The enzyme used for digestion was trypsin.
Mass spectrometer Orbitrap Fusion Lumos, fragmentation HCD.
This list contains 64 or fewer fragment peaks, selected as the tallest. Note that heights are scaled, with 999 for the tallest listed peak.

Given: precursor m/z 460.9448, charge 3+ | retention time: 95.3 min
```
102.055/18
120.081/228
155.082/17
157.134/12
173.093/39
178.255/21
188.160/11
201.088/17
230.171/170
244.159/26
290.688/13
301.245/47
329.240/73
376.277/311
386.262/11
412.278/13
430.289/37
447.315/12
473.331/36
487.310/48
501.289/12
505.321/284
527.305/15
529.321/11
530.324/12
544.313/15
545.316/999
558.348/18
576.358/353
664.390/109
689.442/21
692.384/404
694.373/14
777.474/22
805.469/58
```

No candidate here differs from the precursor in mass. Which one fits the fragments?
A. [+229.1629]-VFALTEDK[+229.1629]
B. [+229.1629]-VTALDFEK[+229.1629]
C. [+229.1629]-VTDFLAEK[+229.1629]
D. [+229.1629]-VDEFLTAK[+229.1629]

[+229.1629]-VTDFLAEK[+229.1629], listed as C. Looking at matched b and y ions, we get 2 for A, 4 for B, 9 for C and 3 for D.

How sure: 0.99
Peaks accounted for:
m/z 545.316: b3
m/z 692.384: b4
m/z 576.358: y3
m/z 376.277: y1
m/z 505.321: y2
m/z 120.081: imm F
m/z 230.171: intact tag
m/z 664.390: a4
m/z 329.240: b1
m/z 805.469: b5
m/z 487.310: y2-H2O
m/z 301.245: a1
m/z 173.093: internal AE-CO
m/z 430.289: b2
m/z 244.159: y2-H2O++
m/z 777.474: a5
m/z 689.442: y4
m/z 558.348: y3-H2O
m/z 102.055: imm E
m/z 201.088: internal AE
m/z 527.305: b3-H2O
m/z 412.278: b2-H2O